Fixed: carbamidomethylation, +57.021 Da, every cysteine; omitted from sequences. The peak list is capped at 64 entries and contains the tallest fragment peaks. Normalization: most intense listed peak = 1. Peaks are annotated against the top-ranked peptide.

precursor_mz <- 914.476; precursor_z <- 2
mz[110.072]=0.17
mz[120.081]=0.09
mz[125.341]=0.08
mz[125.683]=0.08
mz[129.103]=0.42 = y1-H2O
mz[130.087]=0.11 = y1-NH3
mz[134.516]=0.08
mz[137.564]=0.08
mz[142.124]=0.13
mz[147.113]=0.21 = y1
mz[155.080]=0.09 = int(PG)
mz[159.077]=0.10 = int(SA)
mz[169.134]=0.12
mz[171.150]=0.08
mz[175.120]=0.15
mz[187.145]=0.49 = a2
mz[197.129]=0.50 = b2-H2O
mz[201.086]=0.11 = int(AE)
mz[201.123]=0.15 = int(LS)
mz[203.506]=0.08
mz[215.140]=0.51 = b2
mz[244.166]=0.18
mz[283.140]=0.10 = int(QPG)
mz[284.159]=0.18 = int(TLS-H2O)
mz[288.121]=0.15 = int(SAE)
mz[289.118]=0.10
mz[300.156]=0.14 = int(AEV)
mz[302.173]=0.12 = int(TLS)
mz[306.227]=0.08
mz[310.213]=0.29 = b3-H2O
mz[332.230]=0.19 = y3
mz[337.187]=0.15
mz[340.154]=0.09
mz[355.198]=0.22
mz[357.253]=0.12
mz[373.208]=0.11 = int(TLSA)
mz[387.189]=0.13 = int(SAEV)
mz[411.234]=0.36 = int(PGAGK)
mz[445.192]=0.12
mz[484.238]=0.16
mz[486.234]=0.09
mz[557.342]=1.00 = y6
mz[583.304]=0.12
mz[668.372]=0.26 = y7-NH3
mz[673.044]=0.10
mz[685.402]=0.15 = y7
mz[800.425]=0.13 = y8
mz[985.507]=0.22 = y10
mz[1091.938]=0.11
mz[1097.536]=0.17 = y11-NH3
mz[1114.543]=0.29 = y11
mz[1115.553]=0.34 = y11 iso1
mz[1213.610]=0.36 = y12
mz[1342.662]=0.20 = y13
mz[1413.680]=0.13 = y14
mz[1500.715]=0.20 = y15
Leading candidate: ITLSAEVEANDQPGAGKK
Confidence: confident, 99%
Elemental formula: C77H130N22O29
Monoisotopic mass: 1826.9374 Da
Explained intensity: 74%
Bonds covered: 12 of 17
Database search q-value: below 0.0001
Taxon: Bordetella bronchiseptica
Order not fixed by the main ion series: I1-T2, A9-N10, P13-A15, G16-K17

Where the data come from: The sample under study is from Bordetella bronchiseptica. Experimental condition: material: cells; medium: Stainer-Scholte medium. The protein sample was treated with trypsin for digestion. The measurements were made on Q Exactive.